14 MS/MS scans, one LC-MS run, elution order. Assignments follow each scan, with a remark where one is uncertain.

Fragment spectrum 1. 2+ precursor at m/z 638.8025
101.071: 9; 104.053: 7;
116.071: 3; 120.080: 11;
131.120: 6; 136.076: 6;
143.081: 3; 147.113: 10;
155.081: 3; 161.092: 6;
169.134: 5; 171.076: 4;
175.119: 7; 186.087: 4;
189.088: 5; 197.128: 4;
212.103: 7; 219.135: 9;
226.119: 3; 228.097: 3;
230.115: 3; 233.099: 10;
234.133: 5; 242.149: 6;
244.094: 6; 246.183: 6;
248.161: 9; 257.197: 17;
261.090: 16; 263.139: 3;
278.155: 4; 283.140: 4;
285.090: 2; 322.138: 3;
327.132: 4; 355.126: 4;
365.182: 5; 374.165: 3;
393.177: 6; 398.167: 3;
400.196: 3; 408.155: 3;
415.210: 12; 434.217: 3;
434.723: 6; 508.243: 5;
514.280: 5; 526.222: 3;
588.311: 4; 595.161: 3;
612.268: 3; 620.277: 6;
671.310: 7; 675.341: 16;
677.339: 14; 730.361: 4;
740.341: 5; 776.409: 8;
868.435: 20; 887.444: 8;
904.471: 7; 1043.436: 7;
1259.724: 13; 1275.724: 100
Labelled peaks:
147.113  y1 +K
248.161  y2 +T
671.310  y6
434.217  y8^2 +PV
261.090  b2 +ME
408.155  b3 +F
233.099  a2
104.053  Imm-M
120.080  Imm-F
Sequence: MEFPVNHGDTK isolated at M+2 - very low
Precursor neutral mass: 1275.590 Da (M+2 peak)

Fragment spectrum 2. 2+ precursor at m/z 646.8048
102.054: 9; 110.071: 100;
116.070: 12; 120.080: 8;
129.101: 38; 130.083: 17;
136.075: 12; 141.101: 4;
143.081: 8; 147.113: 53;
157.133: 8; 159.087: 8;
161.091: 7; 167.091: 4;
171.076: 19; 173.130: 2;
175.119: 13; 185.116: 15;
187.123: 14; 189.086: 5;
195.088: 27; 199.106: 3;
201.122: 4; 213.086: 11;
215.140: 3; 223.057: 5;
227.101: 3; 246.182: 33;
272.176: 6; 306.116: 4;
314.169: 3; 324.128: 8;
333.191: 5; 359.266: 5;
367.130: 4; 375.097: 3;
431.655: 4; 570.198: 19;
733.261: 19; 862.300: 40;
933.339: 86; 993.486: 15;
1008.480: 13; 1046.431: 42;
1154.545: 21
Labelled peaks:
147.113  y1 +K
246.182  y2 +V
359.266  y3 +I
1154.545  y10
195.088  b2 +HG
324.128  b3 +E
570.198  b5 +MD
733.261  b6 +Y
367.130  b6^2
862.300  b7 +E
431.655  b7^2
933.339  b8 +A
1046.431  b9 +I
129.101  y1-H2O
306.116  b3-H2O
167.091  a2
314.169  int EAI
102.054  Imm-E
110.071  Imm-H
136.075  Imm-Y
Sequence: HGEMDYEAIVK isolated at M+1 - high
Molecular formula: C56H86N14O19S | Theoretical neutral mass: 1290.5914 Da | Precursor neutral mass: 1291.595 Da (M+1 peak) | Residues the ladder does not order: M4-D5

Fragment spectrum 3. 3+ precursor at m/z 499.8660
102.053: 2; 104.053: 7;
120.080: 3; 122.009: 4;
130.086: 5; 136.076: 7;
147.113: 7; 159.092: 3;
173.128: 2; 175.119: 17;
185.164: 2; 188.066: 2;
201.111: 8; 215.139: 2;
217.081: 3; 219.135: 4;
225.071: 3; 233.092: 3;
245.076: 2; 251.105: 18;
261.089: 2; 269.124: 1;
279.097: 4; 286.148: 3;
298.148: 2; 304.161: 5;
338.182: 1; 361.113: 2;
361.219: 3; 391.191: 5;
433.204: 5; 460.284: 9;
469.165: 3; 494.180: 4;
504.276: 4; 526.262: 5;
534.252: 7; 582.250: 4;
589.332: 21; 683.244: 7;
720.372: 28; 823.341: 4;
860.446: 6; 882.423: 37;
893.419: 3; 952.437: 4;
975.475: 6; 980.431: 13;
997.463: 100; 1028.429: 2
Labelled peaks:
175.119  y1 +R
304.161  y2 +E
433.204  y3 +E
534.252  y4 +T
683.244  y5 +C[Methylthio]
1028.429  y8 +LMT
245.076  b2 +DE
469.165  b4 +SH
582.250  b5 +L
286.148  y2-H2O
217.081  a2
104.053  Imm-M
Sequence: DESHLMTC[Methylthio]TEER isolated at M+1 - high
Molecular formula: C57H93N17O24S3 | Theoretical neutral mass: 1495.5741 Da | Protein: Serum albumin 2 (EOD39_11471, A0A662YVA5) | Precursor neutral mass: 1496.576 Da (M+1 peak) | Residues the ladder does not order: D1-E2, S3-H4, M6-T7

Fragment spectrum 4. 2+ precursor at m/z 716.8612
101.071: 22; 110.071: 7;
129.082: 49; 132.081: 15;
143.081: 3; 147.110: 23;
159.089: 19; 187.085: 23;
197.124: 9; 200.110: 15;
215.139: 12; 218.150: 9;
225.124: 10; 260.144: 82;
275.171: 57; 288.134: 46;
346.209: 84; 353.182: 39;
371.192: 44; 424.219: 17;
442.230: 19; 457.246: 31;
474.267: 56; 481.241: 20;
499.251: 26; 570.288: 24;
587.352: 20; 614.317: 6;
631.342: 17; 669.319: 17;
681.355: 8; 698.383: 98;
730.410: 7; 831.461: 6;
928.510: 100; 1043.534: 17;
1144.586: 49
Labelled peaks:
147.110  y1 +K
631.342  y5
730.410  y6 +V
831.461  y7 +T
928.510  y8 +P
1043.534  y9 +D
1144.586  y10 +T
288.134  b2 +TW
614.317  y5-NH3
669.319  int PTVQQD
101.071  Imm-Q
159.089  Imm-W
Sequence: TWTDPTVQQDIK isolated at M+1 - high
Molecular formula: C63H98N16O22 | Theoretical neutral mass: 1430.7042 Da | Protein: Endoplasmic reticulum chaperone BIP (hspa5, A0A3G2LMS4) | Precursor neutral mass: 1431.708 Da (M+1 peak) | Residues the ladder does not order: T1-W2, Q8-I11

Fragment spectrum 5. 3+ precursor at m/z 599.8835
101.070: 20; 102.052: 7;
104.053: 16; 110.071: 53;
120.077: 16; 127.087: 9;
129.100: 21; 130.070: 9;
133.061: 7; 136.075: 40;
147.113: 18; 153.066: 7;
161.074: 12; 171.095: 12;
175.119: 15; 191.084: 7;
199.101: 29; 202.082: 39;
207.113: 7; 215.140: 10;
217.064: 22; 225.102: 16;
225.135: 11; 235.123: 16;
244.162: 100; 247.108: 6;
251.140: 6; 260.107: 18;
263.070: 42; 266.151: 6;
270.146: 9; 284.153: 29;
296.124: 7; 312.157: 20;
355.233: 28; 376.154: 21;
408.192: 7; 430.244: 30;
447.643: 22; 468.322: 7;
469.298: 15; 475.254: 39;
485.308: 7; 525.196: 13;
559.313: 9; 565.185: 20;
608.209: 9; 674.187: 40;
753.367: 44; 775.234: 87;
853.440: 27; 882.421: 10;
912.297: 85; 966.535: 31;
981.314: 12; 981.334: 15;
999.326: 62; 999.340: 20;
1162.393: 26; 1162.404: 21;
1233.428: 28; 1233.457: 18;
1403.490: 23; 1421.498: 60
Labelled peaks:
175.119  y1 +R
525.196  y4 +SNC[Methylthio]
674.187  y5 +C[Methylthio]
775.234  y6 +T
912.297  y7 +H
999.326  y8 +S
1162.393  y9 +Y
1233.428  y10 +A
1421.498  y12 +GM
263.070  b2 +M[Oxidation]D
376.154  b3 +I
447.643  y7-H2O^2
981.314  y8-H2O
608.209  y10-H2O^2
1403.490  y12-H2O
312.157  b3-CH4SO
202.082  int SN
260.107  int GMA
104.053  Imm-M
110.071  Imm-H
136.075  Imm-Y
Sequence: M[Oxidation]DIGMAYSHTC[Methylthio]SNC[Methylthio]R isolated at M+1 - high
Molecular formula: C68H109N21O24S6 | Theoretical neutral mass: 1795.6279 Da | Precursor neutral mass: 1796.629 Da (M+1 peak) | Residues the ladder does not order: M1-D2, G4-M5, S12-C14

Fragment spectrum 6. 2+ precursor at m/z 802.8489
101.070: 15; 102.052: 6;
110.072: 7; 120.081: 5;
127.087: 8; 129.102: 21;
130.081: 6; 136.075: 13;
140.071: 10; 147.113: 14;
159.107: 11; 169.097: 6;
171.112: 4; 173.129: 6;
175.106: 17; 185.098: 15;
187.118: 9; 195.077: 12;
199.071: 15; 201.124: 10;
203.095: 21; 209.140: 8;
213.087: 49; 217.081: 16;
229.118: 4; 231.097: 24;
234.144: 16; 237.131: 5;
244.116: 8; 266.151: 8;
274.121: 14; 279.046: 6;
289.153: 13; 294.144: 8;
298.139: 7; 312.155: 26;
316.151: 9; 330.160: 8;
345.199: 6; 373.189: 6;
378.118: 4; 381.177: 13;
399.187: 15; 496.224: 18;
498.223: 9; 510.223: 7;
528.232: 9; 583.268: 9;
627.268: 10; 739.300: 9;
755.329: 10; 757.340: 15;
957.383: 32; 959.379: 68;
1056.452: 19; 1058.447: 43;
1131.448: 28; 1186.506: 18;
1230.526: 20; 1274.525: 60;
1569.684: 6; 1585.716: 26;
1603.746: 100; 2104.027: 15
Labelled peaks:
147.113  y1 +K
234.144  y2 +S
496.224  y4 +C[Methylthio]L
627.268  y5 +M
755.329  y6 +Q
957.383  y8 +SD
1056.452  y9 +V
231.097  b2 +ET
330.160  b3 +V
129.102  y1-H2O
213.087  b2-H2O
312.155  b3-H2O
399.187  b4-H2O
528.232  b5-H2O
298.139  int VSE-H2O
316.151  int VSE
101.070  Imm-Q
Sequence: ETVSEVSDQMC[Methylthio]LSK isolated at M+3 - high
Molecular formula: C63H108N16O26S3 | Theoretical neutral mass: 1600.6783 Da | Precursor neutral mass: 1603.683 Da (M+3 peak) | Residues the ladder does not order: E1-T2, S4-E5, S7-D8, C11-L12

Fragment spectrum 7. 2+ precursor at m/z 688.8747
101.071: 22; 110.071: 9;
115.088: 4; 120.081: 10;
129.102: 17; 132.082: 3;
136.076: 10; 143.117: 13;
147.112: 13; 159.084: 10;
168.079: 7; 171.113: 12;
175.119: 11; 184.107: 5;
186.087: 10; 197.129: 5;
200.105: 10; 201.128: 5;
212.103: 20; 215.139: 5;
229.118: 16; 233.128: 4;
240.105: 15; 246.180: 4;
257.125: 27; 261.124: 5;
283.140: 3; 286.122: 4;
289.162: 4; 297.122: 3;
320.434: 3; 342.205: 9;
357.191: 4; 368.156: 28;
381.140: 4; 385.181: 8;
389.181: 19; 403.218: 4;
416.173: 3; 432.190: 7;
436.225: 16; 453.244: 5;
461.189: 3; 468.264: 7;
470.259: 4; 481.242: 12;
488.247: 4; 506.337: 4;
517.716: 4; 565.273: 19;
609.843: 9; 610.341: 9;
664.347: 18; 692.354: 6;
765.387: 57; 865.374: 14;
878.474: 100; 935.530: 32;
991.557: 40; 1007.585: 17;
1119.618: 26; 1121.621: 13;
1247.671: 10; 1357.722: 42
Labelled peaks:
175.119  y1 +R
289.162  y2 +N
436.225  y3 +F
565.273  y4 +E
664.347  y5 +V
765.387  y6 +T
878.474  y7 +L
991.557  y8 +I
1119.618  y9 +Q
1247.671  y11 +GA
186.087  b2 +QG
257.125  b3 +A
385.181  b4 +Q
168.079  b2-H2O
368.156  b4-NH3
481.242  b5-NH3
101.071  a1
357.191  a4
197.129  int LT-H2O
200.105  int AQ
215.139  int LT
229.118  int VE
120.081  Imm-F
Sequence: QGAQILTVEFNR isolated at M+1 - high
Molecular formula: C60H98N18O19 | Theoretical neutral mass: 1374.7256 Da | Precursor neutral mass: 1375.735 Da (M+1 peak) | Residues the ladder does not order: none

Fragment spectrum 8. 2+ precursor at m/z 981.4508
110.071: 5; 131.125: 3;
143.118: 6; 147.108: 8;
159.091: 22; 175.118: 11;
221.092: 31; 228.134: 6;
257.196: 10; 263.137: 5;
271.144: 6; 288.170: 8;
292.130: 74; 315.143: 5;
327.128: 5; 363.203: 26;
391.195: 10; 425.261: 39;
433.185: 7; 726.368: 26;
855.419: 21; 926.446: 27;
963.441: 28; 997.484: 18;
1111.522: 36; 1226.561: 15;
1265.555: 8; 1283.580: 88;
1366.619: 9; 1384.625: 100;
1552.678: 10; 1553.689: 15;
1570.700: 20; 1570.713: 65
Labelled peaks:
175.118  y1 +R
425.261  y3 +HL
726.368  y5 +WD
855.419  y6 +E
926.446  y7 +A
997.484  y8 +A
1111.522  y9 +N
1226.561  y10 +D
1283.580  y11 +G
1384.625  y12 +T
1570.700  y13 +W
221.092  b2 +YG
292.130  b3 +A
391.195  b4 +V
1265.555  y11-H2O
1366.619  y12-H2O
1552.678  y13-H2O
1553.689  y13-NH3
363.203  a4
228.134  int GAV
110.071  Imm-H
159.091  Imm-W
Sequence: YGAVWTGDNAAEWDHLR isolated at M+1 - high
Molecular formula: C88H121N25O27 | Theoretical neutral mass: 1959.8864 Da | Protein: Neutral alpha-glucosidase AB (GANAB, A0AAD8CQL2) | Precursor neutral mass: 1960.887 Da (M+1 peak) | Residues the ladder does not order: Y1-G2, W13-D14, H15-L16

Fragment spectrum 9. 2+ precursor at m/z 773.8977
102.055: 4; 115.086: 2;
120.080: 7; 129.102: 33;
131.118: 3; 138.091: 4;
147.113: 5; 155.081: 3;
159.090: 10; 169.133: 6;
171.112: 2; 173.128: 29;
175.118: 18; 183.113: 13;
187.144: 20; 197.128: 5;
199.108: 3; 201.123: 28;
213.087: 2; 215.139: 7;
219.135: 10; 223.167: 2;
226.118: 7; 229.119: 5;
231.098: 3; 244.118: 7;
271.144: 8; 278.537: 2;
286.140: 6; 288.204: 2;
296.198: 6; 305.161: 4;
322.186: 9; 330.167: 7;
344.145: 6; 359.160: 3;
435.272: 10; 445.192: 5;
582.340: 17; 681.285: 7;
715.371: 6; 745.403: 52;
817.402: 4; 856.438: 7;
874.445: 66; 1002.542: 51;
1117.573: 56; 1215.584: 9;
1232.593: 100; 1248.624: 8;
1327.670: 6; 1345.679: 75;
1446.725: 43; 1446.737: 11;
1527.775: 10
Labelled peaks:
175.118  y1 +R
322.186  y2 +F
435.272  y3 +L
582.340  y4 +F
745.403  y5 +Y
874.445  y6 +E
1002.542  y7 +K
1117.573  y8 +D
1232.593  y9 +D
1345.679  y10 +L
1446.725  y11 +T
201.123  b2 +VT
305.161  y2-NH3
856.438  y6-H2O
1327.670  y10-H2O
183.113  b2-H2O
296.198  b3-H2O
173.128  a2
187.144  int TL-CO
197.128  int TL-H2O
215.139  int TL
229.119  int LD
330.167  int TLD
344.145  int LDD
445.192  int TLDD
102.055  Imm-E
120.080  Imm-F
Sequence: VTLDDKEYFLFR isolated at M+1 - high
Molecular formula: C73H108N16O21 | Theoretical neutral mass: 1544.7875 Da | Protein: 10 kDa heat shock protein, mitochondrial (hspe1, A0A3G2LMS6) | Precursor neutral mass: 1545.781 Da (M+1 peak) | Residues the ladder does not order: none

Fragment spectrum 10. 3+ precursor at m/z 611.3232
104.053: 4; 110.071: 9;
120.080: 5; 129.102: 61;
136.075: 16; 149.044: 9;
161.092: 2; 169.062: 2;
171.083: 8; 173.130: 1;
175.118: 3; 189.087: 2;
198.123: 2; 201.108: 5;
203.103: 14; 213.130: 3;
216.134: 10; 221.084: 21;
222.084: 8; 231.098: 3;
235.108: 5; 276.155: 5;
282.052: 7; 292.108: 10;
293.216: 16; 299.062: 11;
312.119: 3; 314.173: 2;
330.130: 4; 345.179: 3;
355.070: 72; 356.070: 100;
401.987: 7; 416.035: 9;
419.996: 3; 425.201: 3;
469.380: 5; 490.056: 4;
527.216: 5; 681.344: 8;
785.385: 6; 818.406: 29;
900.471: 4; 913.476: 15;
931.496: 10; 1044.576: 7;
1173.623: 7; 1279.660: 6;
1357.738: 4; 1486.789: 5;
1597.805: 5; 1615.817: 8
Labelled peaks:
276.155  y2 +EK
681.344  y5 +EYI
818.406  y6 +H
931.496  y7 +I
1044.576  y8 +L
1173.623  y9 +E
1357.738  y11 +AL
1486.789  y12 +E
1615.817  y13 +E
216.134  b2 +SK
345.179  b3 +E
900.471  b8
1279.660  b11 +IHE
129.102  y1-H2O
913.476  y7-H2O
1597.805  y13-H2O
198.123  b2-H2O
312.119  int EEA-H2O
314.173  int EAL
330.130  int EEA
110.071  Imm-H
136.075  Imm-Y
Sequence: SKEEALELIHEYIEK isolated at M+1 - high
Molecular formula: C82H131N19O28 | Theoretical neutral mass: 1829.9411 Da | Protein: Peptidyl-prolyl cis-trans isomerase (Pin1, A0AAD8CNI9) | Precursor neutral mass: 1830.948 Da (M+1 peak) | Residues the ladder does not order: S1-K2, A5-L6, Y12-I13, E14-K15

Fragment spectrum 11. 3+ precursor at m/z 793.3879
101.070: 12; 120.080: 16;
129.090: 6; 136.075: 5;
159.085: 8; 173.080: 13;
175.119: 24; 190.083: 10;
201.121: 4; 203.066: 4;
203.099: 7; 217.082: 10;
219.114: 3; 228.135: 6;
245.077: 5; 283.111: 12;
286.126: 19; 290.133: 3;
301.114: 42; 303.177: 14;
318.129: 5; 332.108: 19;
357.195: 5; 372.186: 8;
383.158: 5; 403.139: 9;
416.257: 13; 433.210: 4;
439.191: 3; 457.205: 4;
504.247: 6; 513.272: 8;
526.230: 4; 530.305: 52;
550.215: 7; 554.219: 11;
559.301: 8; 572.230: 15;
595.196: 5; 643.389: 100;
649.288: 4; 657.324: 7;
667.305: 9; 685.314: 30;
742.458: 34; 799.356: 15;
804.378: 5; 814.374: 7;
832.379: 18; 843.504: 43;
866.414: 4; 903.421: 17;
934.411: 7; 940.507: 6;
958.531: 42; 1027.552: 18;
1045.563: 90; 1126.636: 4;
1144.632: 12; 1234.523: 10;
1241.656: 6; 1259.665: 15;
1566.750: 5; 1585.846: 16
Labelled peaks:
175.119  y1 +R
303.177  y2 +Q
416.257  y3 +I
530.305  y4 +N
643.389  y5 +L
742.458  y6 +V
843.504  y7 +T
958.531  y8 +D
1045.563  y9 +S
1144.632  y10 +V
1259.665  y11 +D
301.114  b3 +N[Deamidated]GQ
457.205  b5 +VG
572.230  b6 +D
685.314  b7 +I
832.379  b8 +F
903.421  b9 +A
1234.523  b12 +SED
1027.552  y9-H2O
1241.656  y11-H2O
383.158  b4-NH3
439.191  b5-H2O
554.219  b6-H2O
667.305  b7-H2O
814.374  b8-H2O
657.324  a7
201.121  int TV
203.066  int SD
217.082  int SE
219.114  int FA
228.135  int QV
245.077  int ED
332.108  int SED
433.210  int GDIF
101.070  Imm-Q
120.080  Imm-F
Sequence: N[Deamidated]GQVGDIFASEDVSDTVLNIQR - high
Molecular formula: C100H160N28O39 | Theoretical neutral mass: 2377.1397 Da | Mass error: +0.9 ppm | Precursor neutral mass: 2377.142 Da | Residues the ladder does not order: N1-Q3, V4-G5, S10-E11

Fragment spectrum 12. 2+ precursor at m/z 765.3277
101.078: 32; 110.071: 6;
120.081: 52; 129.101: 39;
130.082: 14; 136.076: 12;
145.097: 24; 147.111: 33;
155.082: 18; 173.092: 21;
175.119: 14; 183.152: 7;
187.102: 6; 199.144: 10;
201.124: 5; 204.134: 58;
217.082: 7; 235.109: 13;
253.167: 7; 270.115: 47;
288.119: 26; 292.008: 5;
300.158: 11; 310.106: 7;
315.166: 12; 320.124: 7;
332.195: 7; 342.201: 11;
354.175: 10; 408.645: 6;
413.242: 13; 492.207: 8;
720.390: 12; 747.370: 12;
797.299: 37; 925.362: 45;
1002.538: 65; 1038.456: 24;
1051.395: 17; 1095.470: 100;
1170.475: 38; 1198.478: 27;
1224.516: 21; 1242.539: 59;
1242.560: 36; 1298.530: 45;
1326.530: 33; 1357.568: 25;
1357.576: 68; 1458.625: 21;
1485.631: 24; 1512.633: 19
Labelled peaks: none made
Sequence: no reliable match
Precursor neutral mass: 1528.641 Da

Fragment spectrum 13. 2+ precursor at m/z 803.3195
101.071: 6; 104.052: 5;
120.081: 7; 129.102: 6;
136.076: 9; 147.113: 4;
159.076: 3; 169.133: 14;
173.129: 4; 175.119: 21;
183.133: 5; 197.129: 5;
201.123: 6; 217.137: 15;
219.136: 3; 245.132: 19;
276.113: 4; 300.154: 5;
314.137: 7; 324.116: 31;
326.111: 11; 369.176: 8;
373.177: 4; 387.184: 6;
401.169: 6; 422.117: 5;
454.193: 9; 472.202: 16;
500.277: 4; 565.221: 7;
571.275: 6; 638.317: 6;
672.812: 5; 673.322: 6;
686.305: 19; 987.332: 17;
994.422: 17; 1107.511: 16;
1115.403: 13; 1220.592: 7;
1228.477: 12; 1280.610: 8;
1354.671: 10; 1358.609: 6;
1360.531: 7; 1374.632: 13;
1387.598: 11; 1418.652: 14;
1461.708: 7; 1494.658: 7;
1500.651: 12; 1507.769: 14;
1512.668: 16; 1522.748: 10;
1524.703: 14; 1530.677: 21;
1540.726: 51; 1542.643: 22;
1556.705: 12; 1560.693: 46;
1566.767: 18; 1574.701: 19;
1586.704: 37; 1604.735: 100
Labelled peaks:
175.119  y1 +R
324.116  y2 +C[Methylthio]
565.221  y5 +GPS
987.332  y8 +SC[Methylthio]W
1228.477  y10 +LQ
245.132  b2 +LM
217.137  a2
101.071  Imm-Q
104.052  Imm-M
Sequence: LMMLQSC[Methylthio]WGPSC[Methylthio]R isolated at M+2 - fairly high
Molecular formula: C65H106N18O17S6 | Theoretical neutral mass: 1602.6308 Da | Precursor neutral mass: 1604.624 Da (M+2 peak) | Residues the ladder does not order: L1-M2, L4-Q5, S6-W8, G9-S11

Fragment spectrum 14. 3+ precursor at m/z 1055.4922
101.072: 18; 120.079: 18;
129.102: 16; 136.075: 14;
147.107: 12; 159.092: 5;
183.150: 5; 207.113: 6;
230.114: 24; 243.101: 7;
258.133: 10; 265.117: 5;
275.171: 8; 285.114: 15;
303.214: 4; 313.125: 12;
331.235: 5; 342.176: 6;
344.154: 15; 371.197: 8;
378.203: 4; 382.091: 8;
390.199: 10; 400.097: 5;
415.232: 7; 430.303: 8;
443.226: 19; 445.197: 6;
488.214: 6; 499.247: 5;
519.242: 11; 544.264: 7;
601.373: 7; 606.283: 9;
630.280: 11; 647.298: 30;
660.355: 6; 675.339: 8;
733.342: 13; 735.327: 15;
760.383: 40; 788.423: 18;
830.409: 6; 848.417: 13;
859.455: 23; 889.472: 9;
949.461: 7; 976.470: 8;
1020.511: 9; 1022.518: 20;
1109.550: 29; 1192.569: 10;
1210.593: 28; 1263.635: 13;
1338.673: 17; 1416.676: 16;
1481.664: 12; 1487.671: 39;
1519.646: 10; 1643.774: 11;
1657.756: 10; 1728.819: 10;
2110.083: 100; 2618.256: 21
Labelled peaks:
275.171  y2 +QK
390.199  y3 +D
519.242  y4 +E
647.298  y5 +Q
760.383  y6 +I
859.455  y7 +V
1022.518  y8 +Y
1109.550  y9 +S
1210.593  y10 +T
1338.673  y11 +Q
1487.671  y12 +C[Methylthio]
1657.756  y14 +GI
230.114  b2 +TQ
344.154  b3 +N
443.226  b4 +V
606.283  b5 +Y
735.327  b6 +E
848.417  b7 +L
976.470  b8 +Q
129.102  y1-H2O
630.280  y5-NH3
1192.569  y10-H2O
830.409  b7-H2O
415.232  a4
342.176  int QNV
101.072  Imm-Q
136.075  Imm-Y
Sequence: TQNVYELQEDGVQGIC[Methylthio]QTSYVIQEDQK isolated at M+3 - high
Molecular formula: C133H209N35O50S2 | Theoretical neutral mass: 3160.4329 Da | Protein: Vitellogenin-like (AOXY_G13922, A0AAD8G1Q3) | Precursor neutral mass: 3163.455 Da (M+3 peak) | Residues the ladder does not order: T1-Q2, E9-Q13, G14-I15, Q26-K27

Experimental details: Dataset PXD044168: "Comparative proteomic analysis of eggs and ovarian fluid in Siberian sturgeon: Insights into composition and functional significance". The origin of the sample is Acipenser baerii. The peptides result from digestion with trypsin. For these measurements the instrument was Orbitrap Exploris 480.